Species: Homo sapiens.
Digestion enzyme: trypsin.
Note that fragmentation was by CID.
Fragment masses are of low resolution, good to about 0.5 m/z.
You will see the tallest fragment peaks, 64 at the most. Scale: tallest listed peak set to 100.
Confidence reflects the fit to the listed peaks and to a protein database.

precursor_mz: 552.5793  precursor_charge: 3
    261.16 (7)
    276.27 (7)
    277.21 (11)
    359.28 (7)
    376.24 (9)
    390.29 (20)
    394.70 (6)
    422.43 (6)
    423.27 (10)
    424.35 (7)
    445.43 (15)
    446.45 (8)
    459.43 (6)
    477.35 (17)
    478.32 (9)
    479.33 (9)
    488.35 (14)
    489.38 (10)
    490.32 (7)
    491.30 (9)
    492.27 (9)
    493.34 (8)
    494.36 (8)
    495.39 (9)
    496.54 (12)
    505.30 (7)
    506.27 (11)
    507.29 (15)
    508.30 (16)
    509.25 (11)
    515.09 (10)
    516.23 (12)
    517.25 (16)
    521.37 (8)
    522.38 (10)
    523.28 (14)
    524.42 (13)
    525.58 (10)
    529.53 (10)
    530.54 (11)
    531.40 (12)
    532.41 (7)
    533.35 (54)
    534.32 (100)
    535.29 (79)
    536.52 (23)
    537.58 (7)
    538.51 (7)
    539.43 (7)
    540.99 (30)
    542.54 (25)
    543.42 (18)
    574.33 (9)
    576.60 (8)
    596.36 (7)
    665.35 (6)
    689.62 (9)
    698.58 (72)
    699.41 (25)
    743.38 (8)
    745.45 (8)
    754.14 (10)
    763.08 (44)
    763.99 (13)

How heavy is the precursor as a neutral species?
By the relation M = (m/z − 1.00728) × 3, M is 1654.716 Da.

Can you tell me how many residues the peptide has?
Number of residues: 13.

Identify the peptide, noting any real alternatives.
MEDETQKELETM(+15.99)R
Assignment confidence: high, 99%
Other possibilities: none in contention

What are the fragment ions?
261.16 b2
376.24 b3
423.27 y3
496.54 b8^2
505.30 b4
576.60 y9^2
665.35 y5
698.58 y11^2
763.08 y12^2

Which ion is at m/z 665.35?
Peak m/z 665.35 -> y5: the last 5 residues (LETMR), charge 1+.

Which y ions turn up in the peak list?
y3, y5, y9, y11 and y12.

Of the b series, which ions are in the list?
b2, b3, b4 and b8.

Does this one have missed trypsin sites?
Yes; the enzyme missed 1, after K7.